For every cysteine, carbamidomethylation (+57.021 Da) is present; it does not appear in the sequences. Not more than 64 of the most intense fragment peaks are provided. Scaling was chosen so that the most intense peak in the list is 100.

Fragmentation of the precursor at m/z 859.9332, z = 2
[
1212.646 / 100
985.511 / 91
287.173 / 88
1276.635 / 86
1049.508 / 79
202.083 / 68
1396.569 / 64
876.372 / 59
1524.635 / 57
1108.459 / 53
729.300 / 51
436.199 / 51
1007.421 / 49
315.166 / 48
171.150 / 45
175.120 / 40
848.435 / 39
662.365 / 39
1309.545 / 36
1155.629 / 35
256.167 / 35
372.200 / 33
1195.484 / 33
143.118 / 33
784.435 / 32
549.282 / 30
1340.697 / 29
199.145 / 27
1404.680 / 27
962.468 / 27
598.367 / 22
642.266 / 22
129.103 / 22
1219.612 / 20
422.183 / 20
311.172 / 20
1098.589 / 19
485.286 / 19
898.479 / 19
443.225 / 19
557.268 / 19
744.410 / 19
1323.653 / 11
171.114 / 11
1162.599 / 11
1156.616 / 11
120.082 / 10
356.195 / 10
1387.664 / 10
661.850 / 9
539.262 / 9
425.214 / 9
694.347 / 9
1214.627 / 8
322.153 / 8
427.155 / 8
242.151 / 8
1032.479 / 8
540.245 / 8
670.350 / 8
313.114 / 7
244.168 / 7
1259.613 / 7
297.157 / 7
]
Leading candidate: SGGIQGGISNGEIINM[Oxidation]R
Conf.: high, 99%
Not ruled out: none close
Elemental formula: C69H119N23O26S
Calculated monoisotopic mass: 1717.8417 Da
Backbone bonds with an ion: 13 of 16
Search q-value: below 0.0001
Observed mass: 1717.852 Da
Fragment matches:
mz,ion
175.120,y1
202.083,b3
287.173,a4
297.157,b4-H2O
315.166,b4
322.153,y2
356.195,int(GGIQ)
372.200,y3-CH4SO
425.214,b5-H2O
436.199,y3
443.225,b5
485.286,y4-CH4SO
539.262,b7-H2O
540.245,b7-NH3
549.282,y4
557.268,b7
598.367,y5-CH4SO
662.365,y5
670.350,b8
694.347,y13-NH3(2+)
784.435,y7-CH4SO
848.435,y7
898.479,y8-CH4SO
962.468,y8
985.511,y9-CH4SO
1032.479,y9-NH3
1049.508,y9
1098.589,y10-CH4SO
1162.599,y10
1219.612,y11
1259.613,y12-NH3
1276.635,y12
1340.697,y13-CH4SO
1387.664,y13-NH3
1404.680,y13

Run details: This one is from Arabidopsis thaliana. Sample details: strain: Col-0; genotype: wild type; material: seedlings (cotyledons); treatment: lincomycin; time: 6 days after sowing; extract: soluble protein fraction. Proteins were subjected to digestion with trypsin. Instrument for these spectra: Q Exactive.